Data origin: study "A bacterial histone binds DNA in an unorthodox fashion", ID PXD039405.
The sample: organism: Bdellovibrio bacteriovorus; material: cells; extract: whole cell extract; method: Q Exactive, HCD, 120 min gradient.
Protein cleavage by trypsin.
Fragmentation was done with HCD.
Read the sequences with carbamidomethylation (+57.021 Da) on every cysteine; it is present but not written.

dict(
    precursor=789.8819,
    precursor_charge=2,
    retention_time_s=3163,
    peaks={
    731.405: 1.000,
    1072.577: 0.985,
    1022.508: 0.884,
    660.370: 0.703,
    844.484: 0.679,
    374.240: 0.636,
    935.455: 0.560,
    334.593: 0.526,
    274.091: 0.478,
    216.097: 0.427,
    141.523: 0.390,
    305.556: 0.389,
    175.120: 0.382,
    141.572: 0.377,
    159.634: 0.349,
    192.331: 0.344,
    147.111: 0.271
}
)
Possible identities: {"GSSQM[Oxidation]GGNIATNAGGIK": "good"}
Modified residues: oxidation on M5
Formula: C62H107N21O25S
Share of listed intensity explained: 50%
Backbone bonds with an ion: 6 of 16
Precursor neutral mass: 1577.749 Da
Order taken from the database: G1-M5, G6-N8, T11-A13, G14-I16
What each peak is: {"147.111": "y1", "216.097": "int SQ", "374.240": "y4", "660.370": "y7", "731.405": "y8", "844.484": "y9", "1072.577": "y12"}